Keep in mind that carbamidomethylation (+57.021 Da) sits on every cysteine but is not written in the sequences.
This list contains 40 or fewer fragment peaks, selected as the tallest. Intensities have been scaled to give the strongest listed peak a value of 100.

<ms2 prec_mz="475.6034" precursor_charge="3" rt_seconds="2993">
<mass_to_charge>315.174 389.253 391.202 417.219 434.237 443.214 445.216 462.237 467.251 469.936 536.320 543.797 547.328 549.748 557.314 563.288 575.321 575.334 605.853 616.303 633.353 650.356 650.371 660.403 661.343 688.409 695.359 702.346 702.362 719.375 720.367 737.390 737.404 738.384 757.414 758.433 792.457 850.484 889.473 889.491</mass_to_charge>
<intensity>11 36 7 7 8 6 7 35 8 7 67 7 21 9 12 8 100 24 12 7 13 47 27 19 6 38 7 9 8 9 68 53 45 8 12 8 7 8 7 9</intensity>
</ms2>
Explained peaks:
ion	m/z
y3	389.253
y4	536.320
y5	650.356
y6	737.390
y7	850.484
b3	391.202
b4	462.237
b5	575.321
b6	688.409
b8	889.473
y6-H2O	719.375
y6-NH3	720.367
b4-NH3	445.216
b5-H2O	557.314
b7-H2O	757.414
a5	547.328
Candidates, best first: {"KFDALLSNFITR": 0.99}
Mods: none; Formula: C66H105N17O18; Monoisotopic mass: 1423.7823 Da; Error: +4.2 ppm; Bond coverage: 7 of 11; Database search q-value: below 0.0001; Protein match: Aminopeptidase (D1632_16650, A0A3M7L8Z8); Residues: 454-465; Observed mass: 1423.788 Da; Stretches of unproven order: K1-D3, I10-R12

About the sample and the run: Source organism: Chryseobacterium nematophagum. Proteolytic enzyme: trypsin. Measurements were performed with timsTOF HT as the instrument.